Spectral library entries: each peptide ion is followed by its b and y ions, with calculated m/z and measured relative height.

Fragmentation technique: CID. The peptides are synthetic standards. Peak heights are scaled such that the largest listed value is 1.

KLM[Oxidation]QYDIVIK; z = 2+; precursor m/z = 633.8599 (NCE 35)
242.186	0.04 = b2
260.197	0.11 = y2
294.192	0.02 = y5++
340.675	0.06 = b5++
359.265	0.04 = y3
375.723	0.05 = y6++
389.222	0.31 = b3
398.189	0.01 = b6++
439.753	0.04 = y7++
454.731	0.05 = b7++
472.349	0.24 = y4
504.265	0.99 = b8++
513.270	0.04 = y8++
517.280	0.05 = b4
560.807	0.22 = b9++
569.812	0.13 = y9++
587.376	0.17 = y5
680.344	0.06 = b5
750.440	0.22 = y6
795.371	0.19 = b6
878.498	1.00 = y7
908.455	0.05 = b7
1007.523	0.56 = b8
1025.534	0.03 = y8
1120.607	0.22 = b9
1138.618	0.04 = y9

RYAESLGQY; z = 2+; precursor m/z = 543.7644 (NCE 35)
182.081	0.29 = y1
310.140	0.09 = y2
320.172	0.03 = b2
360.687	0.08 = b6++
367.161	0.26 = y3
389.198	0.22 = b7++
391.209	0.07 = b3
453.227	0.91 = b8++
480.245	0.09 = y4
520.251	0.32 = b4
567.277	0.13 = y5
607.283	0.16 = b5
696.320	0.05 = y6
720.367	1.00 = b6
767.357	0.02 = y7
777.389	0.26 = b7
905.448	0.86 = b8

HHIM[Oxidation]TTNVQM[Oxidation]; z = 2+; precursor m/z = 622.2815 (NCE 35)
275.125	0.12 = b2
294.112	0.29 = y2
388.209	0.08 = b3
393.180	0.12 = y3
426.195	0.12 = b7++
475.729	0.38 = b8++
507.223	0.21 = y4
535.245	0.21 = b4
539.759	0.71 = b9++
553.752	0.25 = y9++
608.271	0.12 = y5
636.292	0.08 = b5
709.319	0.12 = y6
737.340	0.12 = b6
851.383	0.29 = b7
856.354	0.04 = y7
950.451	1.00 = b8
969.438	0.08 = y8
1078.510	0.71 = b9
1106.497	0.08 = y9

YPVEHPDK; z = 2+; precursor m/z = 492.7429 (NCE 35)
147.113	0.02 = y1
248.629	0.04 = y4++
261.123	0.14 = b2
262.140	0.04 = y2
359.193	0.24 = y3
360.192	0.08 = b3
362.685	0.09 = y6++
411.211	1.00 = y7++
419.690	0.09 = b7++
625.294	0.11 = y5
626.293	0.22 = b5
723.346	0.01 = b6
724.362	0.38 = y6
821.415	0.17 = y7
838.373	0.11 = b7

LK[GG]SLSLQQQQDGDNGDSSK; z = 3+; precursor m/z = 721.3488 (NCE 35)
234.145	0.04 = y2
321.177	0.17 = y3
322.192	0.02 = b5++
356.229	0.20 = b2
378.734	0.07 = b6++
390.162	0.02 = y8++
436.204	0.07 = y4
442.764	0.13 = b7++
443.261	0.19 = b3
447.675	0.03 = y9++
493.225	0.26 = y5
506.793	0.23 = b8++
511.705	0.21 = y10++
556.345	0.28 = b4
570.822	0.55 = b9++
575.734	0.28 = y11++
607.268	0.34 = y6
634.852	0.79 = b10++
639.763	0.67 = y12++
643.377	0.29 = b5
692.365	0.55 = b11++
703.793	0.44 = y13++
756.461	0.51 = b6
760.335	0.21 = y14++
778.389	0.17 = b13++
779.317	0.78 = y8
803.851	0.31 = y15++
835.411	0.17 = b14++
860.393	0.07 = y16++
863.921	0.03 = b15++
884.520	0.74 = b7
894.344	1.00 = y9
903.909	0.20 = y17++
921.435	0.17 = b16++
964.951	0.07 = b17++
1008.467	0.05 = b18++
1012.579	0.29 = b8
1022.402	0.54 = y10
1024.978	0.02 = y18++
1140.637	0.13 = b9
1150.461	0.23 = y11
1268.696	0.01 = b10
1278.519	0.09 = y12

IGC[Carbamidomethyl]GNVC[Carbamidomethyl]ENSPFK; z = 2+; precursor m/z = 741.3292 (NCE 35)
294.181	0.02 = y2
331.143	0.08 = b3
388.165	0.01 = b4
391.234	0.17 = y3
441.195	0.02 = y7++
478.266	0.18 = y4
502.208	0.04 = b5
592.309	0.15 = y5
601.276	0.13 = b6
656.276	0.54 = y11++
684.787	0.30 = y12++
721.352	0.18 = y6
761.307	0.03 = b7
881.382	1.00 = y7
890.349	0.04 = b8
980.451	0.28 = y8
1004.392	0.06 = b9
1091.424	0.11 = b10
1094.494	0.14 = y9
1151.515	0.32 = y10
1311.546	0.02 = y11
1335.546	0.05 = b12
1368.567	0.03 = y12